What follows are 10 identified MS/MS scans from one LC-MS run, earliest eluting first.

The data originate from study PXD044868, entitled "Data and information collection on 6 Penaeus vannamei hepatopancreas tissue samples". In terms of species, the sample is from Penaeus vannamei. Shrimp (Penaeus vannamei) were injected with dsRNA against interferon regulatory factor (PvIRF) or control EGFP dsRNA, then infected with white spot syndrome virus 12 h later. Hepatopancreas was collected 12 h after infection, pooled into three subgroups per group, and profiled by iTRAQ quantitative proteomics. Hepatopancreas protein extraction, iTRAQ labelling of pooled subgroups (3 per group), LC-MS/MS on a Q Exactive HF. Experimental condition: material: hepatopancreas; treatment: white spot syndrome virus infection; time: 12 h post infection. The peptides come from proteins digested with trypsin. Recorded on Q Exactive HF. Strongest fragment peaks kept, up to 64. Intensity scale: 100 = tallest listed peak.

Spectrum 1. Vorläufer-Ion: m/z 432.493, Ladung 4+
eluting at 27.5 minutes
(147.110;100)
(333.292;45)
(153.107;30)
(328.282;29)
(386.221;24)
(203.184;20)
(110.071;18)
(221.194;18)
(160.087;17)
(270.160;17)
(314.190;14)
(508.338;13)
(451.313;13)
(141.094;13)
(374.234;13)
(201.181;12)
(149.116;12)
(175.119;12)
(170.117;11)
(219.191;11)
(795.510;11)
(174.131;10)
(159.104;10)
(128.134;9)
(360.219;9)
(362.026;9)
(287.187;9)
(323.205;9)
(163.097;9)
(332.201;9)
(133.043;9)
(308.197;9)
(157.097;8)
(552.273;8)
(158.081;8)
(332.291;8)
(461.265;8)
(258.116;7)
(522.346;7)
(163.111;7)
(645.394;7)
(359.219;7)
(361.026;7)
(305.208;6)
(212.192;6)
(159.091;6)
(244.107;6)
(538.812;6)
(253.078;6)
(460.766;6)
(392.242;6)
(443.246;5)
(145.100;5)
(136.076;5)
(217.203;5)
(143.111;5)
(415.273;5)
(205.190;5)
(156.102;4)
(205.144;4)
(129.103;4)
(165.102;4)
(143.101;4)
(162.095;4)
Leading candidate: [+304.2054]-SC[+57.0215]VGVFQHGK[+304.2054]
ID confidence: 90%
Runners-up: none close
Mods: an iTRAQ 8-plex tag on the N-terminus, carbamidomethylation on C2 and an iTRAQ 8-plex tag on K10
Monoisotopic mass: 1725.9446 Da
Share of listed intensity explained: 13%
Cleavages seen: 7 of 9
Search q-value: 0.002
Observed mass: 1725.943 Da
Fragment assignments: 110.071: immonium H, 133.043: immonium C(cam), 323.205: y(3)++, 392.242: b(1), 451.313: y(1), 460.766: y(5)++, 508.338: y(2), 538.812: y(7)++, 552.273: b(2), 645.394: y(3)

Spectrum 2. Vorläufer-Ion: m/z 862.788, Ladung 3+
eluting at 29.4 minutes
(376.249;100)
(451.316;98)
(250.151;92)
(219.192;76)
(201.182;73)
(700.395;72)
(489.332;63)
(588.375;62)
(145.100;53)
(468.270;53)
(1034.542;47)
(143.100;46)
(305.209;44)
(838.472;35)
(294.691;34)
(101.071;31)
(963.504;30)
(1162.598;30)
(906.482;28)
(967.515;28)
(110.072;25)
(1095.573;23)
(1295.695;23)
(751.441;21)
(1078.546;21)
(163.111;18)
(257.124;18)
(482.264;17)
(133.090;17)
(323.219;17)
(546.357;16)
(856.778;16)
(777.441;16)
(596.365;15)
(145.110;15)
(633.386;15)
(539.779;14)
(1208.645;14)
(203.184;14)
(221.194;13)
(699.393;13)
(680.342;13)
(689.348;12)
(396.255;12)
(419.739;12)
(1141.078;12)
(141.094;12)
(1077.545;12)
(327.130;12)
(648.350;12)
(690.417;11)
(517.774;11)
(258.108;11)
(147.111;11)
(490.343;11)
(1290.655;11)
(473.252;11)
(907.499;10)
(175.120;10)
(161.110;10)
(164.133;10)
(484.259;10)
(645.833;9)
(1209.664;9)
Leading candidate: [+304.2054]-AIGSGSEGAQQSLQESYHK[+304.2054] as its M+1 isotope
ID confidence: 99%
Runners-up: none close
Mods: an iTRAQ 8-plex tag on the N-terminus and an iTRAQ 8-plex tag on K19
Monoisotopic mass: 2584.3343 Da
Share of listed intensity explained: 51%
Cleavages seen: 17 of 18
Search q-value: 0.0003
Observed mass: 2585.342 Da (M+1 peak)
Fragment assignments: 101.071: immonium Q, 110.072: immonium H, 257.124: internal QQ, 258.108: internal QE, 294.691: y(2)++, 376.249: b(1), 419.739: y(4)++, 451.316: y(1), 484.259: y(5)++, 489.332: b(2), 539.779: y(6)-NH3++, 546.357: b(3), 588.375: y(2), 633.386: b(4), 648.350: y(8)++, 751.441: y(3), 777.441: b(6), 838.472: y(4), 856.778: precursor-NH3+++, 906.482: b(7), 963.504: b(8), 967.515: y(5), 1034.542: b(9), 1078.546: y(6)-NH3, 1095.573: y(6), 1162.598: b(10), 1208.645: y(7), 1290.655: b(11), 1295.695: y(8)

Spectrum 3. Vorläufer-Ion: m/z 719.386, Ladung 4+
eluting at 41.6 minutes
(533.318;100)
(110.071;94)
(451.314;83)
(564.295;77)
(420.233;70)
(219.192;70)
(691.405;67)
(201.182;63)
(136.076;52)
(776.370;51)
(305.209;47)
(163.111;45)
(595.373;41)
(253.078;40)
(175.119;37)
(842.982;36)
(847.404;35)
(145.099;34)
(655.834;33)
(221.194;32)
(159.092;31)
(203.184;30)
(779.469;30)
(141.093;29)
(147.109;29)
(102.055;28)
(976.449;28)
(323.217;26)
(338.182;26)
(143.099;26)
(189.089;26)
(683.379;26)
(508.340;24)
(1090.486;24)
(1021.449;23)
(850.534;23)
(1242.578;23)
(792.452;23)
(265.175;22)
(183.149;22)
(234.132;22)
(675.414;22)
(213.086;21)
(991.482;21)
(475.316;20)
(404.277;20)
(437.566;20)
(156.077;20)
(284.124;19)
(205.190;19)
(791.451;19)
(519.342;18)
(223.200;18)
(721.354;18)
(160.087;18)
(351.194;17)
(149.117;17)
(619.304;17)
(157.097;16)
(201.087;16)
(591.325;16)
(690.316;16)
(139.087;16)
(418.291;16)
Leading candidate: [+304.2054]-GSDPDAENVTGDTPLHLAAISGK[+304.2054] as its M+1 isotope
ID confidence: 99%
Runners-up: none close
Mods: an iTRAQ 8-plex tag on the N-terminus and an iTRAQ 8-plex tag on K23
Monoisotopic mass: 2872.5028 Da
Share of listed intensity explained: 28%
Cleavages seen: 11 of 22
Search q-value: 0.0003
Observed mass: 2873.515 Da (M+1 peak)
Fragment assignments: 102.055: immonium E, 110.071: immonium H, 284.124: internal PDA, 451.314: y(1), 508.340: y(2), 564.295: b(3), 595.373: y(3), 776.370: b(5), 792.452: y(13)++, 842.982: y(14)++, 847.404: b(6), 850.534: y(6), 976.449: b(7), 1090.486: b(8)

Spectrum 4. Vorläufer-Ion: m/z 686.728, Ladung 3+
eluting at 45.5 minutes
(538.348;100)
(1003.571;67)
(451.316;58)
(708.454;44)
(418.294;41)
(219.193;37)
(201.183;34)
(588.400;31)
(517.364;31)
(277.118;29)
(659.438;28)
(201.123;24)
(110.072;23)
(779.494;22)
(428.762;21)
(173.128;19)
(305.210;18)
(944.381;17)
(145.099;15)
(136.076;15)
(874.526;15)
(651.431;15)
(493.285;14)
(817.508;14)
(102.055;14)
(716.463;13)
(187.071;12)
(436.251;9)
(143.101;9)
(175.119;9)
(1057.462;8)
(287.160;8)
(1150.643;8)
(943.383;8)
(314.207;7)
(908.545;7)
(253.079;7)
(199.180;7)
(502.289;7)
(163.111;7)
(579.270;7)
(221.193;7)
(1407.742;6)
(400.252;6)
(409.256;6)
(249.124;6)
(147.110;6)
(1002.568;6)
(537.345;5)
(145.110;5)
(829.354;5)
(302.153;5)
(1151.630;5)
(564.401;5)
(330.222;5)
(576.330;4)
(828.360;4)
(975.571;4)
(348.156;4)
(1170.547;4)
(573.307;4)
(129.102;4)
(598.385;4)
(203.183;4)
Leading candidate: [+304.2054]-IVAAGTGEFEAGISK[+304.2054]
ID confidence: 99%
Runners-up: none close
Mods: an iTRAQ 8-plex tag on the N-terminus and an iTRAQ 8-plex tag on K15
Monoisotopic mass: 2057.1618 Da
Share of listed intensity explained: 63%
Cleavages seen: 14 of 14
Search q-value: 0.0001
Observed mass: 2057.162 Da
Fragment assignments: 102.055: immonium E, 173.128: internal IS-CO, 187.071: internal GE, 201.123: internal IS, 249.124: internal EF-CO, 277.118: internal EF, 305.210: intact tag, 348.156: internal FEA, 418.294: b(1), 451.316: y(1), 517.364: b(2), 538.348: y(2), 588.400: b(3), 651.431: y(3), 659.438: b(4), 708.454: y(4), 716.463: b(5), 779.494: y(5), 817.508: b(6), 874.526: b(7), 908.545: y(6), 975.571: a(8), 1003.571: b(8), 1150.643: b(9), 1407.742: b(12)

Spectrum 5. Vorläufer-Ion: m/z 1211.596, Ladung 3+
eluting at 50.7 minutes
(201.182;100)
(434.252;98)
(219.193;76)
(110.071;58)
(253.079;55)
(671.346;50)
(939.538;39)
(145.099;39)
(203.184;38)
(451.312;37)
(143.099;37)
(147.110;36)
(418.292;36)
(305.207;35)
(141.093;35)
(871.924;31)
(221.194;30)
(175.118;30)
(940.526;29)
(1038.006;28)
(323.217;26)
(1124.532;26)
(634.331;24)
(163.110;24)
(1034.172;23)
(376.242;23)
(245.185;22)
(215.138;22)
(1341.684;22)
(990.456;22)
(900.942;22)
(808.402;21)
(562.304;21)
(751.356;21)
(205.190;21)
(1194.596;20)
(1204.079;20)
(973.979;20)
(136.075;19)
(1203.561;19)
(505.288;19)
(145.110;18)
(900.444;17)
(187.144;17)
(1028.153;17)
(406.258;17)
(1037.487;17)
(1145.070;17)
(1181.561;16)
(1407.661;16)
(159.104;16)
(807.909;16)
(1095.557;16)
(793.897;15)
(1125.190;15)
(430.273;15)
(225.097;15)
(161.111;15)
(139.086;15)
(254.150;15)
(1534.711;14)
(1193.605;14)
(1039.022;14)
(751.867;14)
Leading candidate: [+304.2054]-EAEK[+304.2054]C[+57.0215]DC[+57.0215]LQGFQLTHSLGGGTGSGMGTLL
ID confidence: 90%
Runners-up: none close
Mods: an iTRAQ 8-plex tag on the N-terminus, an iTRAQ 8-plex tag on K4, carbamidomethylation on C5 and carbamidomethylation on C7
Monoisotopic mass: 3631.7894 Da
Share of listed intensity explained: 29%
Cleavages seen: 13 of 28
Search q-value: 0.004
Observed mass: 3631.766 Da
Fragment assignments: 110.071: immonium H, 245.185: y(2), 406.258: a(1), 434.252: b(1), 505.288: b(2), 634.331: b(3), 671.346: b(6)++, 751.356: b(7)++, 807.909: b(8)++, 871.924: b(9)++, 900.444: b(10)++, 900.942: b(10)++ isotope, 973.979: b(11)++, 1038.006: b(12)++, 1145.070: b(14)++, 1204.079: y(24)++, 1341.684: b(6)

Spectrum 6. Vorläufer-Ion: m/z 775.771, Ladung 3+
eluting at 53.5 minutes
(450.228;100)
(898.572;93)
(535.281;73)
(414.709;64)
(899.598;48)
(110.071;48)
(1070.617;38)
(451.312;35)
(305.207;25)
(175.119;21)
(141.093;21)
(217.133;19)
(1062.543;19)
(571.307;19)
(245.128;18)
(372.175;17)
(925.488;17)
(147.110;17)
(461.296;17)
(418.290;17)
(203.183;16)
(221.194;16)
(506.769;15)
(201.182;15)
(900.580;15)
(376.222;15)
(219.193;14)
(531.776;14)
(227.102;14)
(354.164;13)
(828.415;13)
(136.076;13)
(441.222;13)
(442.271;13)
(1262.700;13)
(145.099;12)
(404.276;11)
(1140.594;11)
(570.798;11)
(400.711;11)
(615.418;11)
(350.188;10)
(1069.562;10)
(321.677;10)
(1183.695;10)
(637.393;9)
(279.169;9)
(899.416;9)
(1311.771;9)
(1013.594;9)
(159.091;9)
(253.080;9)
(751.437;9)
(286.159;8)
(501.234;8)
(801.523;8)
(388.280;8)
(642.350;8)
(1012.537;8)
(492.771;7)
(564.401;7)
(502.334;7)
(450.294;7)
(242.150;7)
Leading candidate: [+304.2054]-HEAGEALGAIGDPSVLTLLR as its M+2 isotope
ID confidence: 99%
Runners-up: none close
Mods: an iTRAQ 8-plex tag on the N-terminus
Monoisotopic mass: 2322.2850 Da
Share of listed intensity explained: 54%
Cleavages seen: 16 of 19
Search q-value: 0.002
Observed mass: 2324.291 Da (M+2 peak)
Fragment assignments: 110.071: immonium H, 175.119: y(1), 242.150: internal ALG, 286.159: b(2)++, 321.677: b(3)++, 350.188: b(4)++, 414.709: b(5)++, 441.222: b(6)-H2O++, 442.271: b(1), 450.228: b(6)++, 502.334: y(4), 506.769: b(7)++, 535.281: b(8)++, 570.798: b(9)++, 571.307: b(2), 615.418: y(5), 642.350: b(3), 801.523: y(7), 828.415: b(5), 898.572: y(8), 1012.537: b(7), 1013.594: y(9), 1069.562: b(8), 1070.617: y(10), 1140.594: b(9), 1183.695: y(11), 1311.771: y(13)

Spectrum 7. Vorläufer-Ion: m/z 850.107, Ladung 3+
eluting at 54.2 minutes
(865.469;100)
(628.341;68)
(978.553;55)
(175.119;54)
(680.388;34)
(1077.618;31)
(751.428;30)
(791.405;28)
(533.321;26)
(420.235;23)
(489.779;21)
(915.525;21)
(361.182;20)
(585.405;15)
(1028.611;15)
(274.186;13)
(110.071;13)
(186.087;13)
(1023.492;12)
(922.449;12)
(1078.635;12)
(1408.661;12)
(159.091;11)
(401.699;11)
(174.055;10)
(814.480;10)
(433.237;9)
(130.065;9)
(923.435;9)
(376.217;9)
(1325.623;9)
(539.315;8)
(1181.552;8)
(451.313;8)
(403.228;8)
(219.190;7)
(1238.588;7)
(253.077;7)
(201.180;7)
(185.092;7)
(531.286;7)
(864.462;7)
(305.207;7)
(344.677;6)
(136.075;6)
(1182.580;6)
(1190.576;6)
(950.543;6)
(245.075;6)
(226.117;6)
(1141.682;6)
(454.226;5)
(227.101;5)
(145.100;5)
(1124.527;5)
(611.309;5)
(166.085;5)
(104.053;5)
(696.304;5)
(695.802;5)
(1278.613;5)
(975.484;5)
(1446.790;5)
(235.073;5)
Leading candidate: [+304.2054]-ELYANNVLSGGTTMYPGIADR as its M+2 isotope
ID confidence: 90%
Runners-up: [+304.2054]-ELYAN[+0.9840]NVLSGGTTMYPGIADR as its M+1 isotope (5%)
Either deamidation, or the instrument picked a heavier isotope.
Mods: an iTRAQ 8-plex tag on the N-terminus
Monoisotopic mass: 2545.2789 Da
Share of listed intensity explained: 28%
Cleavages seen: 11 of 20
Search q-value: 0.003
Observed mass: 2547.299 Da (M+2 peak)
Fragment assignments (best match): 104.053: immonium M, 136.075: immonium Y, 175.119: y(1), 361.182: y(3), 454.226: internal PGIAD, 531.286: y(5), 611.309: y(6)-NH3, 628.341: y(6), 791.405: y(7), 922.449: y(8), 1023.492: y(9), 1124.527: y(10), 1181.552: y(11), 1238.588: y(12), 1325.623: y(13)

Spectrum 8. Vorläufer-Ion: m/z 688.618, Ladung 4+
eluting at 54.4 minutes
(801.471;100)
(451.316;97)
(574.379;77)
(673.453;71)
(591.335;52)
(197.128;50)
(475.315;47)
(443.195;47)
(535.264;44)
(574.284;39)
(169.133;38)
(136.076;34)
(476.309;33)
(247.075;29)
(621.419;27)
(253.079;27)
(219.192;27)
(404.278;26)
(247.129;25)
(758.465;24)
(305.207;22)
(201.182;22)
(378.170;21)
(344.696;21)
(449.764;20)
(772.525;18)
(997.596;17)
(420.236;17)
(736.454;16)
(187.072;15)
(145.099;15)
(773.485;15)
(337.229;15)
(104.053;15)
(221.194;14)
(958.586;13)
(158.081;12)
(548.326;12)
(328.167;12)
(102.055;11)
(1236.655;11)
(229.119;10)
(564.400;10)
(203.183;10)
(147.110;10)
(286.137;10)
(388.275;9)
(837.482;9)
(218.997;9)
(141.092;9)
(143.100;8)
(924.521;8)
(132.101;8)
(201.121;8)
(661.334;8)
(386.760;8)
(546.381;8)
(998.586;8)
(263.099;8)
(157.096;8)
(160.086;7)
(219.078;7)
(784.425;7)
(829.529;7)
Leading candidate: [+304.2054]-VAVVVGEYDFVEDTSTDGIK[+304.2054]
ID confidence: 99%
Runners-up: none close
Mods: an iTRAQ 8-plex tag on the N-terminus and an iTRAQ 8-plex tag on K20
Monoisotopic mass: 2750.4476 Da
Share of listed intensity explained: 35%
Cleavages seen: 14 of 19
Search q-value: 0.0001
Observed mass: 2750.443 Da
Fragment assignments: 102.055: immonium E, 136.076: immonium Y, 286.137: internal VGE, 404.278: b(1), 451.316: y(1), 475.315: b(2), 546.381: a(3), 564.400: y(2), 574.379: b(3), 621.419: y(3), 673.453: b(4), 736.454: y(4), 772.525: b(5), 829.529: b(6), 837.482: y(5), 924.521: y(6), 958.586: b(7), 1236.655: b(9)

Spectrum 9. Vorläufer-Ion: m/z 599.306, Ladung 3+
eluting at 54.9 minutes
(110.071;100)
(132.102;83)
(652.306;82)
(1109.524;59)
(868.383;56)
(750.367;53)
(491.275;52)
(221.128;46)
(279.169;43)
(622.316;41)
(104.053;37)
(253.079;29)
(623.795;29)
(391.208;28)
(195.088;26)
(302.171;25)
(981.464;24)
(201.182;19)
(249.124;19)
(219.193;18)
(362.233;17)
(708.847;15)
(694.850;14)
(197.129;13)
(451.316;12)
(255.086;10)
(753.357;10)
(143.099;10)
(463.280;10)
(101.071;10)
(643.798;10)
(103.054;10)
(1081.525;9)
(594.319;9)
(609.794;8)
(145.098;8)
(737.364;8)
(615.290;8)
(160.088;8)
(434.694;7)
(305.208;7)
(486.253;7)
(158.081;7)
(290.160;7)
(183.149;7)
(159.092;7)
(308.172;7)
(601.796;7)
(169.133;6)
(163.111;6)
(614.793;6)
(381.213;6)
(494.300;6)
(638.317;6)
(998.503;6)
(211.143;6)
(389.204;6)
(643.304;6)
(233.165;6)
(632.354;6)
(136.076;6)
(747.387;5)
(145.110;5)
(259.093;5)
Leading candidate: [+304.2054]-GEMMDLQHGLTFL
ID confidence: 99%
Runners-up: none close
Mods: an iTRAQ 8-plex tag on the N-terminus
Monoisotopic mass: 1794.8951 Da
Share of listed intensity explained: 71%
Cleavages seen: 12 of 12
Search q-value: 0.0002
Observed mass: 1794.896 Da
Fragment assignments: 101.071: immonium Q, 104.053: immonium M, 110.071: immonium H, 132.102: y(1), 195.088: internal HG, 221.128: internal TF-CO, 249.124: internal TF, 279.169: y(2), 308.172: internal HGL, 362.233: b(1), 463.280: a(2), 491.275: b(2), 594.319: a(3), 614.793: b(8)-H2O++, 615.290: b(8)-H2O++ isotope, 622.316: b(3), 623.795: b(8)++, 643.304: b(9)-H2O++, 643.798: b(9)-NH3++, 652.306: b(9)++, 708.847: b(10)++, 750.367: b(11)-H2O++, 753.357: b(4), 868.383: b(5), 981.464: b(6), 1081.525: a(7), 1109.524: b(7)

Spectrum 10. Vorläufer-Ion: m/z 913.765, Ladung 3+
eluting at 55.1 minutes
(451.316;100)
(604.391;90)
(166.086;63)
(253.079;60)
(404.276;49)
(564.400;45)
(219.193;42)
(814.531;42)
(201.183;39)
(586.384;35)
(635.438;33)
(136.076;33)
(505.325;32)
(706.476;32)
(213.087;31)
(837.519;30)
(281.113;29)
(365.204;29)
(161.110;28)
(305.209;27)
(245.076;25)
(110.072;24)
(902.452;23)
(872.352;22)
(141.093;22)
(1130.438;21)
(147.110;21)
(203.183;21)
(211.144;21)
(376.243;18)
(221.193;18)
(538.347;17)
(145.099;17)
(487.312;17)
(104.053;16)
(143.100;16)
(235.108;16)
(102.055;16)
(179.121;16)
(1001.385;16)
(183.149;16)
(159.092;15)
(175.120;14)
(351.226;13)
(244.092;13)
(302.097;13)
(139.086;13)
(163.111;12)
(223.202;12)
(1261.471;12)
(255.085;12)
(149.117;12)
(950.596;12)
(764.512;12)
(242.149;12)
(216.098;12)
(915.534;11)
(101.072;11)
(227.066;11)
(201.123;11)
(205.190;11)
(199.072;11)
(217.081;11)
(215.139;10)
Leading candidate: HGEYGDNVEEMDEGVGALMAALK[+304.2054]
ID confidence: 90%
Runners-up: none close
Mods: an iTRAQ 8-plex tag on K23
Monoisotopic mass: 2738.2834 Da
Share of listed intensity explained: 30%
Cleavages seen: 10 of 22
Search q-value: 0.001
Observed mass: 2738.273 Da
Fragment assignments: 102.055: immonium E, 104.053: immonium M, 110.072: immonium H, 136.076: immonium Y, 242.149: internal GAL, 302.097: internal DEG, 305.209: intact tag, 451.316: y(1), 564.400: y(2), 635.438: y(3), 706.476: y(4), 837.519: y(5), 872.352: b(8), 950.596: y(6), 1001.385: b(9), 1130.438: b(10), 1261.471: b(11)